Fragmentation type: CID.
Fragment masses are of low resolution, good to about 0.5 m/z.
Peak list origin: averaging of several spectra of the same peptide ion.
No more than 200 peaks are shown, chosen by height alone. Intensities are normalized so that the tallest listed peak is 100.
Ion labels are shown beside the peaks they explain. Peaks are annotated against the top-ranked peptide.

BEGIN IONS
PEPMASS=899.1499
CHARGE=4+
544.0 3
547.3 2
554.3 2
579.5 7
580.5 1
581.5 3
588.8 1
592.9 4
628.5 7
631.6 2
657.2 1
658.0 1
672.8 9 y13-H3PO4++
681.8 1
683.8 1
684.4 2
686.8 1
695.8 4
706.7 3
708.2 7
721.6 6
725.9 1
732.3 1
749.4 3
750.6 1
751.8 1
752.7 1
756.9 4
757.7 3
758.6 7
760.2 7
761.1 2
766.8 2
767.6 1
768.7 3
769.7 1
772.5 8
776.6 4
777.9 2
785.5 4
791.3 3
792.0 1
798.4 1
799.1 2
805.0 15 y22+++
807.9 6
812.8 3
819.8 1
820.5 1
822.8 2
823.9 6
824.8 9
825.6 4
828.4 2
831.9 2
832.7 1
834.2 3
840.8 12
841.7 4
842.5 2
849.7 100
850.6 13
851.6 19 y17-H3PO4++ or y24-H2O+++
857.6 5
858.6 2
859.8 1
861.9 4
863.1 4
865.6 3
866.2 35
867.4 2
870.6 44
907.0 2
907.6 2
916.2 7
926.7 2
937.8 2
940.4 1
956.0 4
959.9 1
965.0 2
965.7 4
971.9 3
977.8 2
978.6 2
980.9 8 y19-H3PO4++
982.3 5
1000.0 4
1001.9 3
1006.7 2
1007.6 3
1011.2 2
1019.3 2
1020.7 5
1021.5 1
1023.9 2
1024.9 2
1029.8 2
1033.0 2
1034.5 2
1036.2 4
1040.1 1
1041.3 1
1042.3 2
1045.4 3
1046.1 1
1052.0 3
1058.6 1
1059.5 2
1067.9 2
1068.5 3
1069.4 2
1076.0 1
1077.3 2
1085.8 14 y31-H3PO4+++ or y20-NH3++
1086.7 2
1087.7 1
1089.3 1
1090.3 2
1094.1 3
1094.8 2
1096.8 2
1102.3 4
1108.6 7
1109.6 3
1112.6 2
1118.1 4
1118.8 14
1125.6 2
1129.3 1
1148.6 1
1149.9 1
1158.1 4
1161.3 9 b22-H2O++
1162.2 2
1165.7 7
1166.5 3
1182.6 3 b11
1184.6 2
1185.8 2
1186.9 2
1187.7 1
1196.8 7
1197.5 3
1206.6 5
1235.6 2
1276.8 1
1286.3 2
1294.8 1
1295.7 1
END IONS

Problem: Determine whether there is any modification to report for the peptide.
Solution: Yep: phosphorylation on S26.

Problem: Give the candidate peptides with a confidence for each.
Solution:
#1 QIAERPAEETGPQEEEGETAGEAPVS[Phospho]HHAATER	probable
#2 QIAERPAEETGPQEEEGETAGEAPVSHHAAT[Phospho]ER	unlikely
The site of the modification is ambiguous.

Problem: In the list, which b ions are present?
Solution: b11.

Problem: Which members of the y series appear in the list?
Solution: y22.

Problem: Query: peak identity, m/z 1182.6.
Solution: The ion observed at m/z 1182.6 is b11. It represents the first 11 residues (QIAERPAEETG), charge 1+.